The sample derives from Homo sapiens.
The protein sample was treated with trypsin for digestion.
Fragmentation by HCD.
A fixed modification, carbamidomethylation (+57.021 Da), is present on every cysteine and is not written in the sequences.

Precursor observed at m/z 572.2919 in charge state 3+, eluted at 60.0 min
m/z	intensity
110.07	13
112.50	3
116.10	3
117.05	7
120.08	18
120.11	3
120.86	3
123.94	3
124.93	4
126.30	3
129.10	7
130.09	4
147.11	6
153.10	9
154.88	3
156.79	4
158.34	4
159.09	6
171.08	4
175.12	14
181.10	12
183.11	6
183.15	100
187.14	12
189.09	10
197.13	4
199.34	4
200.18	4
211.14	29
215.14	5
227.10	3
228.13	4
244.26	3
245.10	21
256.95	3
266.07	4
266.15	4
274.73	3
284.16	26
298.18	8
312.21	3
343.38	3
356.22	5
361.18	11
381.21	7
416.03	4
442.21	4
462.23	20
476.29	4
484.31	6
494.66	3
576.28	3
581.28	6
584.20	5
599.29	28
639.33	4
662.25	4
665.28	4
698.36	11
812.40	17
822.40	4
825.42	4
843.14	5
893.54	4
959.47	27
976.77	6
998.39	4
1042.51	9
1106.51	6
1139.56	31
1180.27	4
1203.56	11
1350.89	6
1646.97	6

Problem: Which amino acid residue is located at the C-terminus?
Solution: R, arginine.

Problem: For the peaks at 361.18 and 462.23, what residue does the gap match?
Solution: The interval measures 101.05 and matches threonine (T), residue mass 101.05.

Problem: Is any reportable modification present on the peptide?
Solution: Yes, list oxidation on M7.

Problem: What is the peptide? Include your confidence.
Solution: {"PLSTLPM(+15.99)FNVHTGER": "very strong, 99%"}

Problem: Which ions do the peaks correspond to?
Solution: 175.12 (y1); 361.18 (y3); 181.10 (y3²⁺); 462.23 (y4); 599.29 (y5); 698.36 (y6); 812.40 (y7); 959.47 (y8); 1106.51 (y9); 1203.56 (y10); 211.14 (b2); 298.18 (b3); 581.28 (y5-H2O); 1042.51 (y9-CH4SO); 1139.56 (y10-CH4SO); 381.21 (b4-H2O); 183.15 (a2); 171.08 (int ST-H2O); 187.14 (int TL-CO); 189.09 (int ST); 197.13 (int TL-H2O); 215.14 (int TL); 245.10 (int PM(+15.99)); 110.07 (immonium H); 120.08 (immonium F)

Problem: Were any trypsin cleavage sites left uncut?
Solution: No site was missed.